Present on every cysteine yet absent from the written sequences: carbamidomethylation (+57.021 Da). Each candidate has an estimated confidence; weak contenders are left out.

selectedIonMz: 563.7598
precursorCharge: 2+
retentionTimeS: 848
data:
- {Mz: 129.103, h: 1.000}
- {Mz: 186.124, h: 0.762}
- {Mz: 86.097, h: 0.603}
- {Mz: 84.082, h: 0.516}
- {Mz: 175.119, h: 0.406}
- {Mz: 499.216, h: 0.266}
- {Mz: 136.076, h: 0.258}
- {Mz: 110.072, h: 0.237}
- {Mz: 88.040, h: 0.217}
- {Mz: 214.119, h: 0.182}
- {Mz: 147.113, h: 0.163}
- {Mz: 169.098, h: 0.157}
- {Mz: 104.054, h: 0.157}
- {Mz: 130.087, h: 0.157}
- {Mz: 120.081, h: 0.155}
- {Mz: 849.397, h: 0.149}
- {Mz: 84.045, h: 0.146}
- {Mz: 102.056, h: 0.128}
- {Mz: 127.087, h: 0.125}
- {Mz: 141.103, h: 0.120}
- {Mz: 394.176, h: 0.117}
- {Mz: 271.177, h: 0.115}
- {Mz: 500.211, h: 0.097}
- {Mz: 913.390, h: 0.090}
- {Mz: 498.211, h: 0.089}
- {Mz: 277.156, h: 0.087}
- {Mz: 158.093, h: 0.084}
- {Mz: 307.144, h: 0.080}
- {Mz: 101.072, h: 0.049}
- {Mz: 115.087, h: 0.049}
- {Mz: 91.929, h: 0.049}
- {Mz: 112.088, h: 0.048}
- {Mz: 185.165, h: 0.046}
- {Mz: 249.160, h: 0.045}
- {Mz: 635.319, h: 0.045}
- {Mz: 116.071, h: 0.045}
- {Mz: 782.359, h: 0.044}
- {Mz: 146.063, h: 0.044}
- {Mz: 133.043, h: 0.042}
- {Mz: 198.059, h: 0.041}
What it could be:
1) NVMM[+15.9949]IQSCK (probable)
Mods: oxidation on M4
Chemical formula: C44H79N13O15S3
Theoretical neutral mass: 1125.4981 Da
Explained intensity: 60%
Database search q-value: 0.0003
From protein: CCN family member 1 (Ccn1, P18406)
Position in protein: 344-352
Species: Mus musculus
Observed mass: 1125.505 Da
Assigned peaks: 84.045 -> Imm-Q-NH3, 84.082 -> Imm-K-NH3, 86.097 -> Imm-L/I, 101.072 -> Imm-Q, 104.054 -> Imm-M, 129.103 -> y1-H2O+, 130.087 -> y1-NH3+, 133.043 -> Imm-C(cam), 147.113 -> y1+, 186.124 -> a2+, 214.119 -> b2+, 307.144 -> y2+, 394.176 -> y3+, 635.319 -> y5+, 782.359 -> y6+, 849.397 -> y7-CH4SO+, 913.390 -> y7+

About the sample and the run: Source species: Mus musculus. Sample details: strain: GAN-KP gastric cancer cells; material: extracellular vesicles from conditioned medium. Protein digestion was performed with trypsin. Spectra were acquired on Q Exactive.